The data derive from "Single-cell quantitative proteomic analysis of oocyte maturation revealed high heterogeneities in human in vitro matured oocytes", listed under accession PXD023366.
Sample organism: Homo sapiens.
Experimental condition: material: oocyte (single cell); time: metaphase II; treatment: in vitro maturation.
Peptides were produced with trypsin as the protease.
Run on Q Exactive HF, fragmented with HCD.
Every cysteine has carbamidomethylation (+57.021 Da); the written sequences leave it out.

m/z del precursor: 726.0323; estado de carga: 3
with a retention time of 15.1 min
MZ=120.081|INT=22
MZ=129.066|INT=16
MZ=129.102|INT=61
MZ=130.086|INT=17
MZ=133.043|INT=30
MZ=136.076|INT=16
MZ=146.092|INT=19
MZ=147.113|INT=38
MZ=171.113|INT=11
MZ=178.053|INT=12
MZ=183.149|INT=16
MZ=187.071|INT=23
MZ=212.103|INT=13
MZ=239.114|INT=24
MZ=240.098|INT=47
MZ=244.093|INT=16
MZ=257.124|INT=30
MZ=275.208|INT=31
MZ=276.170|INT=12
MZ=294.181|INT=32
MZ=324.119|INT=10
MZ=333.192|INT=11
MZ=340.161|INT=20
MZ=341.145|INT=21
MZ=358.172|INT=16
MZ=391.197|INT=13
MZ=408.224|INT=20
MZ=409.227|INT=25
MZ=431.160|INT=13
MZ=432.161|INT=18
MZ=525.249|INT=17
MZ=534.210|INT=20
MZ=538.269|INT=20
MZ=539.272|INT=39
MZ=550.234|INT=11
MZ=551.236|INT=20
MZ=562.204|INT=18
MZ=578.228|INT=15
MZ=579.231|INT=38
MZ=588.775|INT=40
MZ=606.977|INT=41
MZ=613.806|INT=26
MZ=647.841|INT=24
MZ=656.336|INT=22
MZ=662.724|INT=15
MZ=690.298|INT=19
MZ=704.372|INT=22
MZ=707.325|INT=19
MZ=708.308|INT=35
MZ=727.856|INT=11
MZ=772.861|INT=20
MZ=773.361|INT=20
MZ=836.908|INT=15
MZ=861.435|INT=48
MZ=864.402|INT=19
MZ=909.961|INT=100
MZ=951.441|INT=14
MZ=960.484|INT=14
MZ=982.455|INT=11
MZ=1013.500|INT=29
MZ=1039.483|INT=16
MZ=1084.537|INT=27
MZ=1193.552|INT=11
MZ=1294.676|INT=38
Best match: QQTPPGLCPLAGNSVHEDKK (almost certain, 99%)
Modified residues: only the fixed ones
Formula: C92H150N28O31S
Monoisotopic mass: 2175.0743 Da
Error: +0.4 ppm
Explained intensity: 52%
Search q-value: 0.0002
Protein match: Oligoribonuclease, mitochondrial (REXO2, Q9Y3B8)
Position in protein: 130-149
Observed mass: 2175.075 Da
Order not fixed by the main ion series: P5-L7, P9-L10, G12-V15, H16-D18
Annotated peaks: 909.96 y17++, 129.10 y1-H2O, 861.44 y16++, 240.10 b2-NH3, 606.98 y17+++, 147.11 y1, 1294.68 y12, 275.21 y2, 133.04 imm(C(cam)), 257.12 b2, 1013.50 y9, 1084.54 y10, 239.11 b2-H2O, 647.84 y12++, 656.34 y5, 704.37 b7-H2O, 341.15 b3-NH3, 340.16 b3-H2O, 864.40 b8-H2O, 130.09 y1-NH3, 525.25 int. PPGLC, 358.17 b3, 129.07 int. AG, 951.44 b18++, 960.48 y18++, 171.11 int. GL, 727.86 y13++